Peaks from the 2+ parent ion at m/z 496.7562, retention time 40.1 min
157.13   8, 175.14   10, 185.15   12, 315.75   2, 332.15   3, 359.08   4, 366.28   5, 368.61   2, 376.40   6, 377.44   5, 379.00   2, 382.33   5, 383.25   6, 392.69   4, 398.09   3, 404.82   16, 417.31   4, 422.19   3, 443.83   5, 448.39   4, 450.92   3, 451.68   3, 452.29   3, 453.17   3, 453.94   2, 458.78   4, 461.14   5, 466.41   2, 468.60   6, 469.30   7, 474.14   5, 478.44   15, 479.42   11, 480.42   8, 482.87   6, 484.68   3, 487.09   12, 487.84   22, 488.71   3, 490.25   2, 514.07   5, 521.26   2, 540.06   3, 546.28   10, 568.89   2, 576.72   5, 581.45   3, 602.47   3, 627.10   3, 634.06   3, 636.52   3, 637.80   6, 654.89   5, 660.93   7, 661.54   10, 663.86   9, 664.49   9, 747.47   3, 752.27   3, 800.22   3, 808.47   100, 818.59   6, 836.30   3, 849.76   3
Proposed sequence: ALFDEELR
Probability: 99%
Modified residues: none
Formula: C44H69N11O15
Calculated mass: 991.4975 Da
Error: +0.4 ppm
Neutral mass: 991.498 Da
Order not shown by the fragments: A1-L2, E6-L7
Peak identities:
808.47,y6
487.84,precursor-H2O²⁺
404.82,y6²⁺
185.15,b2
661.54,y5
175.14,y1
546.28,y4
157.13,a2 or y1-H2O
818.59,b7
417.31,y3
332.15,b3

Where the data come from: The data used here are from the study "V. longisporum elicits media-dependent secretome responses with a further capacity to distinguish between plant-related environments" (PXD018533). Organism of origin: Verticillium longisporum. Sample conditions: strain: Vl43; material: culture supernatant (exoproteome); medium: simulated xylem medium; time: 4 days in test medium after 4 days pre-culture. The protease used was trypsin. Instrument and fragmentation method: LTQ Orbitrap Velos, CID. Fragment tolerance: 0.5 m/z.